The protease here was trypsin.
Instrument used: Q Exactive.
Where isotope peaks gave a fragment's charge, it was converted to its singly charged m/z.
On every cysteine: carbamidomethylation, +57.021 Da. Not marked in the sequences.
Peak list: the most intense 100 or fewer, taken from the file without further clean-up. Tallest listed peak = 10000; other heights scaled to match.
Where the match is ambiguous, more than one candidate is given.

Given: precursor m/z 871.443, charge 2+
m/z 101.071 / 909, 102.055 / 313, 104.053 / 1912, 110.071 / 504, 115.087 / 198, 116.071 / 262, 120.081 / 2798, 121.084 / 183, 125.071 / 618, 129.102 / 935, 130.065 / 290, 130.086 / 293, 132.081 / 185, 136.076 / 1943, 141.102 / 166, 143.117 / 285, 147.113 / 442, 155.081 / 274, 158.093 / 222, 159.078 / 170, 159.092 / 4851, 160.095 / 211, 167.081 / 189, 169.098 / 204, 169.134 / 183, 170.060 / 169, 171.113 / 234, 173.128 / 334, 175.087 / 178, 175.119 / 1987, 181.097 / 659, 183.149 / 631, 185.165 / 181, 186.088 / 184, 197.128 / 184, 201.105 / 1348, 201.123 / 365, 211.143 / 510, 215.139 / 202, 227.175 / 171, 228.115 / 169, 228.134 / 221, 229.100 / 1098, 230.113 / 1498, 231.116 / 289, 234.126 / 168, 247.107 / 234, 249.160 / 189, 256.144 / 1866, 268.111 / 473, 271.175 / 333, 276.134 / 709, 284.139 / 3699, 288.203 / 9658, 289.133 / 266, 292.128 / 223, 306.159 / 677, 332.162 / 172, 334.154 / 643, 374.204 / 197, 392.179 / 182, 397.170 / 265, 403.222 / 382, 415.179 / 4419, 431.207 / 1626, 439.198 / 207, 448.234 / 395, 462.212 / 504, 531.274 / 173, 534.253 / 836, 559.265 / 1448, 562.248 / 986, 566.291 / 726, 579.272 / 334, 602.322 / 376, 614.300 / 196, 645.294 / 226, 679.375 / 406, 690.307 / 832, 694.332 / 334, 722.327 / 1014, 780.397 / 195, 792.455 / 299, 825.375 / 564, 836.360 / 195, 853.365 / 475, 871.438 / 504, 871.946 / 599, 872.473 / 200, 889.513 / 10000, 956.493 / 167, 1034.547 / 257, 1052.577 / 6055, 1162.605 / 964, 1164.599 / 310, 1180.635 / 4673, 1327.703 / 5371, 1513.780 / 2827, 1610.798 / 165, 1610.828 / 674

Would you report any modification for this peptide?
No modification to report.

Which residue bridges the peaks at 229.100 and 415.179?
The separation is 186.079, consistent with tryptophan (W) at residue mass 186.079.

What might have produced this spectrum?
1) MPWFQYPIIYDIR 0.99

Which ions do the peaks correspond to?
101.071 imm(Q); 104.053 imm(M); 120.081 imm(F); 121.084 imm(F)+i; 136.076 imm(Y); 158.093 y1-NH3; 159.092 imm(W); 160.095 imm(W)+i; 175.119 y1; 183.149 PI-CO internal; 201.105 a2; 211.143 PI internal; 227.175 II internal; 229.100 b2; 256.144 PW-CO internal; 271.175 y2-NH3; 276.134 FQ internal; 284.139 PW internal; 288.203 y2; 292.128 QY internal; 306.159 WF-CO internal; 334.154 WF internal; 392.179 IYD internal; 397.170 b3-H2O; 415.179 b3; 431.207 PWF internal; 439.198 FQY internal; 462.212 WFQ internal; 534.253 a4; 559.265 PWFQ internal; 562.248 b4; 566.291 y4; 602.322 PIIYD internal; 679.375 y5; 690.307 b5; 722.327 PWFQY internal; 792.455 y6; 825.375 a6; 853.365 b6; 871.438 precursor^2; 871.946 precursor^2+i; 889.513 y7; 1052.577 y8; 1180.635 y9; 1327.703 y10; 1513.780 y11; 1610.828 y12

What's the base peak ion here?
The ion at m/z 889.513 is y7, corresponding to the last 7 residues (PIIYDIR), charge 1+.

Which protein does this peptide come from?
Prohibitin-2a isoform X1 (phb2a, A0AC58GFD7), residues 80 to 92.